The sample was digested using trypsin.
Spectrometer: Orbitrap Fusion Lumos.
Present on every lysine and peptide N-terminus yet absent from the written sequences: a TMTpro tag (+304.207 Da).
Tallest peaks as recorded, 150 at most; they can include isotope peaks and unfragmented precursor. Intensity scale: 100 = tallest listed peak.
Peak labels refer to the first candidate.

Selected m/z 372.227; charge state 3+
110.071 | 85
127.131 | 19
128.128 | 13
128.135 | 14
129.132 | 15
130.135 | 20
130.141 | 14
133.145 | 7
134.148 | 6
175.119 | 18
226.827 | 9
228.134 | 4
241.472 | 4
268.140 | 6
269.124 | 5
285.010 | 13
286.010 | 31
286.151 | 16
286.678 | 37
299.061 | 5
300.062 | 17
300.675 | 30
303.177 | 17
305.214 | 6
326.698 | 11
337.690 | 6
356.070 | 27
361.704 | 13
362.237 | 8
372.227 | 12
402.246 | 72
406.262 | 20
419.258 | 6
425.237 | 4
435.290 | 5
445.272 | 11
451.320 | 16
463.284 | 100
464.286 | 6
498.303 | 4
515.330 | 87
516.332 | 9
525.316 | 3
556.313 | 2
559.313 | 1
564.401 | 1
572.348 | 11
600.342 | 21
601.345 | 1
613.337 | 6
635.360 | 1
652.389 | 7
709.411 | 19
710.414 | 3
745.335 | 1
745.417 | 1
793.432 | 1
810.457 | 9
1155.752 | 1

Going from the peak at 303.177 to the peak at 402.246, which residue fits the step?
The gap is 99.069, which matches valine (V), residue mass 99.068.

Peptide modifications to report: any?
No modification to report.

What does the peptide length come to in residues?
Length: 7 residues.

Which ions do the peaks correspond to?
175.119 (y1), 303.177 (y2), 402.246 (y3), 515.330 (y4), 652.389 (y5), 326.698 (y5(2+)), 709.411 (y6), 406.262 (b1), 463.284 (b2), 600.342 (b3), 300.675 (b3(2+)), 286.151 (y2-NH3), 498.303 (y4-NH3), 635.360 (y5-NH3), 445.272 (b2-H2O), 435.290 (a2), 572.348 (a3), 372.227 (parent(3+)), 228.134 (internal-VQ), 110.071 (H immonium), 305.214 (tag ion), 127.131 (reporter), 128.128 (reporter), 128.135 (reporter), 129.132 (reporter), 130.135 (reporter), 130.141 (reporter), 133.145 (reporter), 134.148 (reporter), 464.286 (b2 isotope), 516.332 (y4 isotope), 601.345 (b3 isotope), 710.414 (y6 isotope)

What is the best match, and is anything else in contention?
- TGHLVQR (99%)

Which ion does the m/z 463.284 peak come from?
For m/z 463.284, the assignment is b2: the first 2 residues (TG), charge 1+.